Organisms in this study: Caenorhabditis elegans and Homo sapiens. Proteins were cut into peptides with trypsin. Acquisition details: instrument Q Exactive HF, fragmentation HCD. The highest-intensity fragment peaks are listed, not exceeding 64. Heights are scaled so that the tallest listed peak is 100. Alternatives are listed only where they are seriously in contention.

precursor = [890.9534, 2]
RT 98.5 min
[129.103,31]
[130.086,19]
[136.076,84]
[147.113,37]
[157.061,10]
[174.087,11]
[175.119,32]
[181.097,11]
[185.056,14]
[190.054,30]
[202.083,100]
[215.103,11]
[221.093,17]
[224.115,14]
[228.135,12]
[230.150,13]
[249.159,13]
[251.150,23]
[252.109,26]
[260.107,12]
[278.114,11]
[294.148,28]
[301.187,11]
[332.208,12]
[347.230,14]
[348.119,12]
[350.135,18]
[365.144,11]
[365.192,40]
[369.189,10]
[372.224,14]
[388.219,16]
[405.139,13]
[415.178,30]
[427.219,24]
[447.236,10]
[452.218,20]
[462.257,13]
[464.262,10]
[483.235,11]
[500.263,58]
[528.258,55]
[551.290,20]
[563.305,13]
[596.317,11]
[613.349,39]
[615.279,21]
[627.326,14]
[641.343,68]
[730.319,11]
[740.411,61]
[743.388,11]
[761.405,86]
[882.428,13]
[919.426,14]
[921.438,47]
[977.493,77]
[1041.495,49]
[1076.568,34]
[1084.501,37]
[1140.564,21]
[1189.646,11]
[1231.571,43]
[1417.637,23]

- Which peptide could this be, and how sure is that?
  IYNHLVPTIDYSAM(ox)K
How sure: confident
Not ruled out: -

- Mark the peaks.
  - 147.113: y(1)
- 294.148: y(2)
- 452.218: y(4)
- 615.279: y(5)
- 1041.495: y(9)
- 1140.564: y(10)
- 627.326: y(11)²⁺
- 528.258: b(4)
- 641.343: b(5)
- 740.411: b(6)
- 129.103: y(1)-H2O
- 130.086: y(1)-NH3
- 230.150: y(2)-CH4SO
- 301.187: y(3)-CH4SO
- 388.219: y(4)-CH4SO
- 977.493: y(9)-CH4SO
- 1076.568: y(10)-CH4SO
- 1189.646: y(11)-CH4SO
- 249.159: a(2)
- 500.263: a(4)
- 613.349: a(5)
- 365.192: int(NHL)
- 427.219: int(PTID)
- 464.262: int(NHLV)
- 136.076: immonium Y
Further peaks fit a co-eluting peptide: SNYGEFYC(cam)PTTDSLK/2 at m/z 891.39, with b(2) 202.083, y(3) 347.230, b(3) 365.144, y(4) 462.257, y(5) 563.305, y(7) 761.405, y(8) 921.438, y(9) 1084.501, y(10) 1231.571, y(12) 1417.637